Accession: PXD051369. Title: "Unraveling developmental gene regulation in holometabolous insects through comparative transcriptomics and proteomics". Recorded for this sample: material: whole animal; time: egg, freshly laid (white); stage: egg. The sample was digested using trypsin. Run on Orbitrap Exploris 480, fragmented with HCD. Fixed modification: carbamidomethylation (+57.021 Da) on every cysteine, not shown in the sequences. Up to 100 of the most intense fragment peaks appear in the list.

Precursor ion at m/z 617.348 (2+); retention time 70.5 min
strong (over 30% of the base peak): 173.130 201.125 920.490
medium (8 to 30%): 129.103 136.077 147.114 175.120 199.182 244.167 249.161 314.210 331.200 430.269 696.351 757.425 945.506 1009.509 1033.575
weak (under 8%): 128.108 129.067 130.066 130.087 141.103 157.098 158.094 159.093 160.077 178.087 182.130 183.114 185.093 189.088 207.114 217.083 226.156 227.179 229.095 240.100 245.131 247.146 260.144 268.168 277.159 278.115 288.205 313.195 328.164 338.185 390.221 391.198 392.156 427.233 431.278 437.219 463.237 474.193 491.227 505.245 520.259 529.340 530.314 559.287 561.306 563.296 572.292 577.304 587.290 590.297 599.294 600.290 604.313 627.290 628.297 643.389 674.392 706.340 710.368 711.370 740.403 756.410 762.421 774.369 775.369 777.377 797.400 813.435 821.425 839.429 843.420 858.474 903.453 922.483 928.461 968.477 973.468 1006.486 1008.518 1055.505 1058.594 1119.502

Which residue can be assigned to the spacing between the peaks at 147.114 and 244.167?
Difference 97.053, in line with proline (P) (residue mass 97.053).

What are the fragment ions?
m/z 147.114: y1 +K
m/z 244.167: y2 +P
m/z 331.200: y3 +S
m/z 430.269: y4 +V
m/z 529.340: y5 +V
m/z 757.425: y7 +NN
m/z 920.490: y8 +Y
m/z 1033.575: y9 +L
m/z 201.125: b2 +SI
m/z 314.210: b3 +L
m/z 129.103: y1-H2O
m/z 130.087: y1-NH3
m/z 226.156: y2-H2O
m/z 740.403: y7-NH3
m/z 183.114: b2-H2O
m/z 173.130: a2
m/z 157.098: int SP-CO
m/z 185.093: int SP
m/z 229.095: int NN
m/z 249.161: int LY-CO
m/z 277.159: int LY
m/z 278.115: int YN
m/z 328.164: int NNV
m/z 391.198: int LYN
m/z 392.156: int YNN
m/z 427.233: int NNVV
m/z 491.227: int YNNV
m/z 505.245: int LYNN
m/z 136.077: imm(Y)

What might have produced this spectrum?
SILYNNVVSPK - 0.99
Probably mixed in: ILSTM[+15.9949]LSEAVR (2+, m/z 618.34): y1 175.120, b2 227.179, y5 561.306, y6 674.392, y7 821.425, y9 1009.509